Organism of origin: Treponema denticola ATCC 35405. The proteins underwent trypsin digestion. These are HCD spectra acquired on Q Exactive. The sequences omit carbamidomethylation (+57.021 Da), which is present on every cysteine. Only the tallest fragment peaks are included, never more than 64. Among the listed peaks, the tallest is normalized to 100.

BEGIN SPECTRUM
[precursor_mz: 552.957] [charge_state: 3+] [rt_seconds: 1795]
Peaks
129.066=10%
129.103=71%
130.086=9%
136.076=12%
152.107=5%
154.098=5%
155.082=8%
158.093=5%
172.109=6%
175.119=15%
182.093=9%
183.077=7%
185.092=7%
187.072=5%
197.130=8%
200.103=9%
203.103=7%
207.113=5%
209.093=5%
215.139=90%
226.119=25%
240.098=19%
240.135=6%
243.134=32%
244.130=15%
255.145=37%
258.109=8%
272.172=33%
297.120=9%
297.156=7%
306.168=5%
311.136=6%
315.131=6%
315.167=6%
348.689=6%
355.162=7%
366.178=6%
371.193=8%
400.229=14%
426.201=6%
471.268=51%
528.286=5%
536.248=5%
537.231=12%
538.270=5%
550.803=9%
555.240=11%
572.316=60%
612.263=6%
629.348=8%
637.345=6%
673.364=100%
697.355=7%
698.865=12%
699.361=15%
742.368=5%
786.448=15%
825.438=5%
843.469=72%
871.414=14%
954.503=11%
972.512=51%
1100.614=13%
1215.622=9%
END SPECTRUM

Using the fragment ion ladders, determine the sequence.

The neutral mass calculated from the precursor m/z 552.957 and charge 3+ is 1655.849 Da.

y fragments, read from the C-terminus, starting with one water and one proton (19.018):
y1 175.119: +156.101 = R
y2 272.172: +97.053 = P
y3 400.229: +128.057 = Q
y4 471.268: +71.039 = A
y5 572.316: +101.048 = T
y6 673.364: +101.048 = T
y7 786.448: +113.084 = L/I
y8 843.469: +57.021 = G
y9 972.512: +129.043 = E
y10 1100.614: +128.102 = K
Last y -> MH+ (whole peptide): 556.24 = a gap that this step does not resolve

b series, reading in from the N-terminus, initial value a proton (1.007):
b2 243.134: +242.127 = a gap (could be E + L/I, or K + N, in either order)
b3 371.193: +128.059 = Q
b? 871.414: +500.221 = a gap that this step does not resolve

Between the cleavages of b 371.193 and y 1100.614, by the precursor mass: 186.06 = a gap (could be A + D, or E + G, in either order)

From these steps alone: <gap 242.127>Q<gap 186.06>KEGLTTAQPR. Read L as L or I.

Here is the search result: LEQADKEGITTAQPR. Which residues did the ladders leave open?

- LE: calculated 242.127, observed 242.127
- AD: calculated 186.064, observed 186.06
The whole peptide comes to 1655.848 Da, against 1655.849 measured.

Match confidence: 99%
Labelled peaks: [(175.12, "y1 +R"), (272.17, "y2 +P"), (400.23, "y3 +Q"), (471.27, "y4 +A"), (572.32, "y5 +T"), (673.36, "y6 +T"), (786.45, "y7 +I"), (843.47, "y8 +G"), (972.51, "y9 +E"), (1100.61, "y10 +K"), (550.80, "y10^2"), (243.13, "b2 +LE"), (371.19, "b3 +Q"), (871.41, "b8"), (158.09, "y1-NH3"), (255.15, "y2-NH3"), (954.50, "y9-H2O"), (698.87, "y13-H2O^2"), (699.36, "y13-NH3^2"), (215.14, "a2"), (172.11, "int QA-CO"), (185.09, "int TT-H2O"), (187.07, "int AD"), (200.10, "int QA"), (203.10, "int TT"), (226.12, "int QP"), (240.10, "int EQ-H2O"), (244.13, "int DK"), (258.11, "int EQ"), (297.16, "int AQP"), (315.13, "int QAD"), (315.17, "int ADK")]